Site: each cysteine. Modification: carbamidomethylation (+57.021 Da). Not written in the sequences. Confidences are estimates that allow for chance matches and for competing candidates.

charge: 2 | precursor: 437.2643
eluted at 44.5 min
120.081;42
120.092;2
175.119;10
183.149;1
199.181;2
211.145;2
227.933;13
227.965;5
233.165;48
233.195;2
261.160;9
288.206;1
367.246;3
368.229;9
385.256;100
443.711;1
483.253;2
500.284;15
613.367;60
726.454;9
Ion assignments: 175.12: y1 +R; 288.21: y2 +I; 385.26: y3 +P; 613.37: y5 +DL; 726.45: y6 +L; 261.16: b2 +FL; 367.25: y3-H2O; 368.23: y3-NH3; 233.17: a2; 183.15: internal LP-CO; 211.15: internal LP; 120.08: immonium F
Possible sequences:
- FLDLPIR | very likely
- FLLDPIR | long shot
Mods: none
Molecular formula: C42H68N10O10
Precursor mass error: +2.4 ppm
Backbone bonds with an ion: 5 of 6
Measured neutral mass: 872.514 Da
Stretches of unproven order: D3-L4

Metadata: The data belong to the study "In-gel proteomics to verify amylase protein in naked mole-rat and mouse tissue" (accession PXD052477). Species in the dataset: Mus musculus and Heterocephalus glaber. Recorded for this sample: extract: in-gel tryptic digest. Peptides were produced with trypsin as the protease. Peptides were fragmented with HCD and the spectra were recorded on Orbitrap Exploris 480.